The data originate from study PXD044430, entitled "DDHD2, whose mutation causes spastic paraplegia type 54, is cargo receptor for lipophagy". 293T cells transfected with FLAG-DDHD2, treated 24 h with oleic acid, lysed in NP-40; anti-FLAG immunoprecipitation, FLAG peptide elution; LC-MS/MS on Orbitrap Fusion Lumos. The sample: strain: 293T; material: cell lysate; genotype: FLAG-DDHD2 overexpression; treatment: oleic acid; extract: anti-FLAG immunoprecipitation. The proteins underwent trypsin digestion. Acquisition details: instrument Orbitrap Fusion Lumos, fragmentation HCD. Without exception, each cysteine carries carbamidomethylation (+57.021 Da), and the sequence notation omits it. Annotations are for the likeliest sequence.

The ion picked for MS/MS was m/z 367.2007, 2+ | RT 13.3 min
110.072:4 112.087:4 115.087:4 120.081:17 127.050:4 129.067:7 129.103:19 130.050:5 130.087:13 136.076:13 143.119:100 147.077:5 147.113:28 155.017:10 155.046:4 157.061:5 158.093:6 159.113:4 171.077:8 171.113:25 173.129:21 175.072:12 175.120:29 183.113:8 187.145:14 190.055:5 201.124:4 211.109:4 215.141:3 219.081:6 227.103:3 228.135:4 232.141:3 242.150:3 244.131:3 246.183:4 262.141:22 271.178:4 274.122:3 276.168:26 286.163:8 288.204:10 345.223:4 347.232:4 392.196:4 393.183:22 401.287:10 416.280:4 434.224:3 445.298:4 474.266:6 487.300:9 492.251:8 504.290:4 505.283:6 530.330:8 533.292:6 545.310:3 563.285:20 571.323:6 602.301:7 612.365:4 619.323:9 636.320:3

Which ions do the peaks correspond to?
y(1)-H2O	129.103
y(1)-NH3	130.087
a(2)	143.119
y(1)	147.113
b(2)	171.113
b(3)	242.150
y(2)-H2O	244.131
y(2)	262.141
y(3)	393.183
y(4)	492.251
y(5)	563.285

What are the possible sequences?
GLAVMDK, 90% / GIAVMDK, 5%